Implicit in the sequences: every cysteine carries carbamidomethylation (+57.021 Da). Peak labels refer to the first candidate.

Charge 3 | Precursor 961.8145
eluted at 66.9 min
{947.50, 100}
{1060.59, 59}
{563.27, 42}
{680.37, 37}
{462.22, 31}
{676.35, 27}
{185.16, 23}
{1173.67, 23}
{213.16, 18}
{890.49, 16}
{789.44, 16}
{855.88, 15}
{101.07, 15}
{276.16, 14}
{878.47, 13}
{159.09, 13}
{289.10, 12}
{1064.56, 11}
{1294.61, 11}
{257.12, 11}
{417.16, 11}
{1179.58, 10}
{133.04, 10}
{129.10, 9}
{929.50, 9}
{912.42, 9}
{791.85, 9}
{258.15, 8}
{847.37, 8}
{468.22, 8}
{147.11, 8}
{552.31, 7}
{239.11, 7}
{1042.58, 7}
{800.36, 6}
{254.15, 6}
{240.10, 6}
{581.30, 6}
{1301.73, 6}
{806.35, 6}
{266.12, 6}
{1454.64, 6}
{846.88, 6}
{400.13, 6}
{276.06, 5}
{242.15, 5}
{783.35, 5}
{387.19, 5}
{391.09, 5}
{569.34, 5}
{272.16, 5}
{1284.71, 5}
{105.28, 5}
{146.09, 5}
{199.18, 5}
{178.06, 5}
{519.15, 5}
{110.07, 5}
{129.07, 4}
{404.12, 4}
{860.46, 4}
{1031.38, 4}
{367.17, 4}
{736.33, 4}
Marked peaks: 101.07 [imm(Q)], 110.07 [imm(H)], 129.10 [y1-H2O], 133.04 [imm(C(cam))], 147.11 [y1], 159.09 [imm(W)], 185.16 [a2], 213.16 [b2], 239.11 [TH internal], 242.15 [QL internal], 254.15 [LGT-H2O internal], 257.12 [QQ internal], 258.15 [y2-H2O], 266.12 [HQ internal], 272.16 [LGT internal], 276.06 [DC internal], 276.16 [y2], 289.10 [CQ internal], 367.17 [THQ internal], 387.19 [y3-H2O], 391.09 [DDC internal], 404.12 [DCQ internal], 417.16 [CQQ internal], 462.22 [y4], 468.22 [TTHQ internal], 519.15 [DDCQ internal], 552.31 [b5], 563.27 [y5], 676.35 [y6], 680.37 [b6], 789.44 [y7], 791.85 [b13^2+], 846.88 [b14-H2O^2+], 847.37 [b14-NH3^2+], 855.88 [b14^2+], 860.46 [b8-H2O], 878.47 [b8], 890.49 [y8], 912.42 [b15^2+], 929.50 [y9-H2O], 947.50 [y9], 1042.58 [y10-H2O], 1060.59 [y10], 1064.56 [b9], 1173.67 [y11], 1179.58 [b10], 1284.71 [y12-NH3], 1294.61 [b11], 1301.73 [y12], 1454.64 [b12]
Ranked matches:
  VLTTHQPTWDDCQQLLGTLLTGEEK	almost certain
PTMs: only the fixed ones | Formula: C125H199N33O43S | Calculated mass: 2882.4120 Da | Precursor mass error: +3.3 ppm | Share of listed intensity explained: 91% | Bond coverage: 19 of 24 | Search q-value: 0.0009 | Measured neutral mass: 2882.422 Da | Termini: one end was not made by the enzyme | Order taken from the database: V1-L2, T3-H5, P7-T8, G22-E23

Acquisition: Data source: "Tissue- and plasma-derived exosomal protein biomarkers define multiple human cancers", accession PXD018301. Species listed for the study: Homo sapiens and Mus musculus. The study profiles the proteome of exosomes and exomeres from cancer cell lines, tissue explants, plasma and other bodily fluids to find pan-exosome markers and cancer-specific exosomal protein biomarkers. Sample details: strain: AsPC-1 (pancreatic cancer cell line); material: exosomes from cell culture supernatant; extract: sequential ultracentrifugation, tryptic digest. Proteolytic enzyme: trypsin. Fragmentation technique: HCD.